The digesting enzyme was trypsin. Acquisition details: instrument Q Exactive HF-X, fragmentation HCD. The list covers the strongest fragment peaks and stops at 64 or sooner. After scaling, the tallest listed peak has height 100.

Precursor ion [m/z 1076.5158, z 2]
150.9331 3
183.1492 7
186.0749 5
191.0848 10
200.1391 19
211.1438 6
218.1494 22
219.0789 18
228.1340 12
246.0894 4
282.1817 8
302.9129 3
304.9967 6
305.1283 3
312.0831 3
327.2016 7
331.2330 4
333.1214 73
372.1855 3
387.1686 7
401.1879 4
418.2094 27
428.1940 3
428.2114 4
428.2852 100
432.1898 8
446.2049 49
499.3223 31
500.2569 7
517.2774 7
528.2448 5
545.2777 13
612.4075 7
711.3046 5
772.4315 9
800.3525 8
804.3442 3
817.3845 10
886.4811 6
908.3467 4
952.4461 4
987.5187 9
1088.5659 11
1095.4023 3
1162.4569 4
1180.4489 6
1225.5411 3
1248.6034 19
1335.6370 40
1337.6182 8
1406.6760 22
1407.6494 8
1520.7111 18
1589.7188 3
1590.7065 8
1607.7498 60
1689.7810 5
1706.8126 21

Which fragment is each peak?
PI-CO internal (183.15), y2-H2O (200.14), PI internal (211.14), y2 (218.15), MN internal (246.09), LAP internal (282.18), y3 (331.23), VSNA internal (372.19), a4 (418.21), b4-H2O (428.19), y4 (428.29), b4 (446.20), y5 (499.32), a5 (517.28), b5-NH3 (528.24), b5 (545.28), y6 (612.41), y7 (772.43), b8-NH3 (800.35), b8 (817.38), y8 (886.48), y9 (987.52), y10 (1088.57), y11 (1248.60), y12 (1335.64), y13 (1406.68), y14 (1520.71), y15-H2O (1589.72), y15-NH3 (1590.71), y15 (1607.75), y16-NH3 (1689.78), y16 (1706.81)

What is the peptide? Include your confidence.
  TMNVVSNASC[Carbamidomethyl]TTNC[Carbamidomethyl]LAPIAK: 0.99

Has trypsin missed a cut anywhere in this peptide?
Count: 0.

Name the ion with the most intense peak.
The ion y4 accounts for m/z 428.2852: the last 4 residues (PIAK), charge 1+.

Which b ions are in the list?
b4, b5 and b8.